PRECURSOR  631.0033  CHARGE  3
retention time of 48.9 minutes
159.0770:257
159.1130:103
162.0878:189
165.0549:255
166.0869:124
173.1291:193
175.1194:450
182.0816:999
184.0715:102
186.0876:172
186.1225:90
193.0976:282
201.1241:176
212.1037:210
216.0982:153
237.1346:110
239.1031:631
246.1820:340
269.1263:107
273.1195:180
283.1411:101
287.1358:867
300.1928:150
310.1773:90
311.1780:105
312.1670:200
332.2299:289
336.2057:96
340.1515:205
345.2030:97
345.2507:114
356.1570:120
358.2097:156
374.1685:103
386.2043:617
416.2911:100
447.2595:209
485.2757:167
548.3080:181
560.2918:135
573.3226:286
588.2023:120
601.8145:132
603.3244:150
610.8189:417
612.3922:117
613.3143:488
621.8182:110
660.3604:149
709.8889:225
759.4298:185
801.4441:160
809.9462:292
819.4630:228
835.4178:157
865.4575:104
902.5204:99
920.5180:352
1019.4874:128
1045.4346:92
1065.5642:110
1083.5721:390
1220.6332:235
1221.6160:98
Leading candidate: SGQTVVVHYTGTLTN[Deamidated]GKK (fairly high, 95%)
Modified residues: deamidation on N15; Mass error: +1.8 ppm; Cleavages seen: 11 of 17; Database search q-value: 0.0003; Neutral mass: 1889.988 Da; Residues whose order the peaks leave open: S1-Q3, G11-L13, G16-K18
Peaks accounted for: 269.1263: GQT-H2O internal; 273.1195: b3; 287.1358: GQT internal; 300.1928: TVV internal; 332.2299: y3; 336.2057: VVH internal; 356.1570: b4-H2O; 374.1685: b4; 386.2043: GQTV internal; 447.2595: y4; 548.3080: y5; 601.8145: y11-H2O++; 610.8189: y11++; 660.3604: y12++; 709.8889: y13++; 759.4298: y14++; 801.4441: y8-H2O; 809.9462: y15++; 819.4630: y8; 865.4575: y16-NH3++; 920.5180: y9; 1065.5642: y10-H2O; 1083.5721: y10; 1220.6332: y11

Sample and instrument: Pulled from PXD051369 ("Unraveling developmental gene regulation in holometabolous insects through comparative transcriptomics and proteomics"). The sample under study is from Bombyx mori. Conditions of this sample: material: whole animal; time: pupa, day 3 post-pupation; stage: pupa. Digested with trypsin. Instrument = Orbitrap Exploris 480; fragmentation = HCD.